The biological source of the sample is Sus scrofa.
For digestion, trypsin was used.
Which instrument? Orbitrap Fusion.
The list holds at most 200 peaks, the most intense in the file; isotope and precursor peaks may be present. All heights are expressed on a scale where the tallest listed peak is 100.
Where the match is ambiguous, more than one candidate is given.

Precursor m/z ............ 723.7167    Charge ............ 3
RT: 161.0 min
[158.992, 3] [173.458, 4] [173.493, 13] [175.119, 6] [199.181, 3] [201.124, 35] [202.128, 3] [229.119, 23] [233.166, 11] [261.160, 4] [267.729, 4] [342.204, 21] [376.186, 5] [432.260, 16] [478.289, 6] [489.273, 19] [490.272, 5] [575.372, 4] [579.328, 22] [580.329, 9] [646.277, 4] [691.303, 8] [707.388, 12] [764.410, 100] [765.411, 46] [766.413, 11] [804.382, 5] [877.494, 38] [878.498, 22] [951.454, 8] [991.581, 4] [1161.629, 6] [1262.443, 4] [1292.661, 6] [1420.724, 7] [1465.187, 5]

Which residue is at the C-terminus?
The residue is arginine (R).

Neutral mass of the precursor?
By the relation M = (m/z − 1.00728) × 3, M is 2168.128 Da.

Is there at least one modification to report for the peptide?
No, none.

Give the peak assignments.
y_1+ +R = 175.119, y_4+ +SAV = 432.260, y_5+ +F = 579.328, y_6+ +Q = 707.388, y_7+ +G = 764.410, y_8+ +L = 877.494, y_14+ = 1420.724, b_2+ +DI = 229.119, b_3+ +L = 342.204, b_4+ +F = 489.273, b_12+ = 1292.661, a_2+ = 201.124, int LF-CO = 233.166, int LF = 261.160, int LFD = 376.186, a_2+ isotope = 202.128, b_4+ isotope = 490.272, y_5+ isotope = 580.329, y_7+ isotope = 765.411, y_7+ 2nd isotope = 766.413, y_8+ isotope = 878.498

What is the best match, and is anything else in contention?
DILFLFDGSGNLLGQFSAVR
Confidence: 0.99
Other candidates: -

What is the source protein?
Collagen alpha-3(VI) chain (COL6A3, A0A8D0XST9), residues 836 to 855 (other genes whose proteins hold it: 95).

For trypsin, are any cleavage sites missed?
Missed sites: 0.

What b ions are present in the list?
b2, b3, b4 and b12.